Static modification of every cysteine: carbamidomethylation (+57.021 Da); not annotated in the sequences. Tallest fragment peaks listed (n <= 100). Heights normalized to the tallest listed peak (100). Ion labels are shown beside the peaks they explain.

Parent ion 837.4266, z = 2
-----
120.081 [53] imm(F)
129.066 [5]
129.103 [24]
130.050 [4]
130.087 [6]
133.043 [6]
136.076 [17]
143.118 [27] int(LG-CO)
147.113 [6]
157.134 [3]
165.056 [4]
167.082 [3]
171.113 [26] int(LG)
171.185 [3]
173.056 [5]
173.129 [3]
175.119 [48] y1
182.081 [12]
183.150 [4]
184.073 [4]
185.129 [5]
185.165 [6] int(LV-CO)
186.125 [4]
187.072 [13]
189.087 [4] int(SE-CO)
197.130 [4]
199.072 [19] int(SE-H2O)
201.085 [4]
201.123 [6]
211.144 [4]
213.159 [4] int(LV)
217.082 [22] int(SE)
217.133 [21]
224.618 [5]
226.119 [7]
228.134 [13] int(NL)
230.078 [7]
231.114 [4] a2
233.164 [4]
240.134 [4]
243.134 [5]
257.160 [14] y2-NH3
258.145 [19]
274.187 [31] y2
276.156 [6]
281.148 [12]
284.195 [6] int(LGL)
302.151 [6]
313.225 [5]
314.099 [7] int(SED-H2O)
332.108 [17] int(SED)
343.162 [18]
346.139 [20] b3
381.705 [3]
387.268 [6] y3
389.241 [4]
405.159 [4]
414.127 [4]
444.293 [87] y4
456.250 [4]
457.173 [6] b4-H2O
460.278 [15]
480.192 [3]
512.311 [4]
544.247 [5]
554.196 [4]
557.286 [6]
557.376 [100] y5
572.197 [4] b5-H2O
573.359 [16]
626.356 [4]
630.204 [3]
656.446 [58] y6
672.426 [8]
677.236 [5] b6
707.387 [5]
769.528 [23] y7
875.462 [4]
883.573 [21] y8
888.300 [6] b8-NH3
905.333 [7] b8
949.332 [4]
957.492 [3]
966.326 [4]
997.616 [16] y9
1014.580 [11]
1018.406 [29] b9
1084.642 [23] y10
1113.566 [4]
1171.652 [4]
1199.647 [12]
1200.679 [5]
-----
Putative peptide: (-17.03)-QFSEDSNNLVLGLVR
Match probability: 0.99
PTMs: cyclisation to pyroglutamate on the N-terminus
Elemental formula: C73H116N20O25
Share of listed intensity explained: 63%
Cleavages seen: 11 of 14
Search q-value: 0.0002
Protein's organism: Verticillium dahliae
Neutral mass: 1672.839 Da

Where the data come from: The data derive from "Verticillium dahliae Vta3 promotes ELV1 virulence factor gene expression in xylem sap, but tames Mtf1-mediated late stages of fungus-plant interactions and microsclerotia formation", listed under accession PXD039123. The analysed material came from Verticillium dahliae JR2. Experimental condition: strain: JR2; material: mycelium; medium: potato dextrose medium; time: 5 days growth; extract: GFP-Trap pull-down eluate. Digestion: trypsin. Spectrometer: Q Exactive HF. Multiply charged fragments may be listed at their singly charged m/z, since the data were charge-deconvoluted.